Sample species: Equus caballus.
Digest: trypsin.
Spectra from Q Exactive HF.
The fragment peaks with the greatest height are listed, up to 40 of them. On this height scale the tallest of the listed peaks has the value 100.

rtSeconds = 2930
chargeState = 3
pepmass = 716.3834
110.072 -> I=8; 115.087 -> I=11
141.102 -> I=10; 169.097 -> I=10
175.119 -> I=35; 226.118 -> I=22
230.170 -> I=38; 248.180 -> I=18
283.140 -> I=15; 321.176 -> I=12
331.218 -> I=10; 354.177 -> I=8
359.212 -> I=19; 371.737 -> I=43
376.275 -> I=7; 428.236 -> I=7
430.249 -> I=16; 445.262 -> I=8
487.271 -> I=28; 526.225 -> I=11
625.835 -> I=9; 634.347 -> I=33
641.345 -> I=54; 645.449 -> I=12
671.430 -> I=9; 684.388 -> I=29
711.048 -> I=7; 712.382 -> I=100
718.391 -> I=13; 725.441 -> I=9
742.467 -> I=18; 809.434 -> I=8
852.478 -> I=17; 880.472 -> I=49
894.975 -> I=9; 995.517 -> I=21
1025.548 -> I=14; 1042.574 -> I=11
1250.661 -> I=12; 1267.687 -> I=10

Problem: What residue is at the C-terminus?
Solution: Arginine (R)

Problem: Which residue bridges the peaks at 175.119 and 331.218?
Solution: The observed gap, 156.099, agrees with the residue mass of arginine (R), 156.101.

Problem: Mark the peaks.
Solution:
175.119 y1 +R
331.218 y2 +R
445.262 y4 +GG
671.430 y6 +LL
742.467 y7 +A
371.737 y7++
1042.574 y11
1267.687 y13 +PQ
634.347 y13++
718.391 y15++ +PA
894.975 y20++
359.212 b1 +[TMT6plex]-E
430.249 b2 +A
487.271 b3 +G
641.345 b5 +PG
712.382 b6 +A
809.434 b7 +P
880.472 b8 +A
428.236 y4-NH3
725.441 y7-NH3
1025.548 y11-NH3
1250.661 y13-NH3
625.835 y13-NH3++
684.388 a6
852.478 a8
141.102 internal AP-CO
169.097 internal AP
226.118 internal PQ
283.140 internal PQG
354.177 internal APQG
526.225 internal PQGAGD
230.170 intact tag

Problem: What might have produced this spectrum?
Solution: [TMT6plex]-EAGPGAPAPQGAGDALLGGRR [99%]

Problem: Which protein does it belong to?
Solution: Immunoglobulin-like and fibronectin type III domain-containing protein 1 (A0A3Q2HDI2), residues 1498 to 1518 (not unique: other genes encoding it, 1).

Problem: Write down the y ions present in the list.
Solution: y1, y2, y4, y6, y7, y11, y13, y15 and y20.

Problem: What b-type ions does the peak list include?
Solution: b1, b2, b3, b5, b6, b7 and b8.

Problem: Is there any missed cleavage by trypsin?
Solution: It contains 1, located after R20.